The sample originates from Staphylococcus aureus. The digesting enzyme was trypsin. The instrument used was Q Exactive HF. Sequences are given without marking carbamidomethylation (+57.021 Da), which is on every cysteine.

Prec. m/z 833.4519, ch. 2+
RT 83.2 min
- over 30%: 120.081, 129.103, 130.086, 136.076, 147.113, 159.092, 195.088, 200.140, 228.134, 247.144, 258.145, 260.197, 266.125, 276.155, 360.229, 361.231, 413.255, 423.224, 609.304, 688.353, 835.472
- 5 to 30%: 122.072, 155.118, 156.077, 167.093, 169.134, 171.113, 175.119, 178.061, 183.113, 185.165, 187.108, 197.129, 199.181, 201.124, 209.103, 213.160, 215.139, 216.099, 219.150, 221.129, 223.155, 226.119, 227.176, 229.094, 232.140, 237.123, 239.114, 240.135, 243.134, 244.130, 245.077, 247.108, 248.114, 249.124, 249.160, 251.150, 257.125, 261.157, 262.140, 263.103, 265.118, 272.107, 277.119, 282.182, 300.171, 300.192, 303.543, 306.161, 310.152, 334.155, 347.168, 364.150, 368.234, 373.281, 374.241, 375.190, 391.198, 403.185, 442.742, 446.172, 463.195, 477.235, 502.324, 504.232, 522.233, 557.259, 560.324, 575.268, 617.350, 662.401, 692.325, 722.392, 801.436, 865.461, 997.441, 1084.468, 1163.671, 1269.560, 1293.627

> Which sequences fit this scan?
GHAHTAILTFDELLK
Match confidence: high, 99%

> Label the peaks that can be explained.
120.081 → Imm-F
129.103 → y1-18
130.086 → y1-17
147.113 → y1
167.093 → a2
195.088 → b2
248.114 → b3-18
260.197 → y2
266.125 → b3
310.152 → internal AHT
364.150 → internal TFD
373.281 → y3
375.190 → a4
403.185 → b4
442.742 → b9-18^2
477.235 → internal LTFD
502.324 → y4
504.232 → b5
557.259 → b6-18
575.268 → b6
617.350 → y5
688.353 → b7
801.436 → b8
865.461 → y7
1293.627 → b12

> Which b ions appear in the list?
b2, b3, b4, b5, b6, b7, b8 and b12.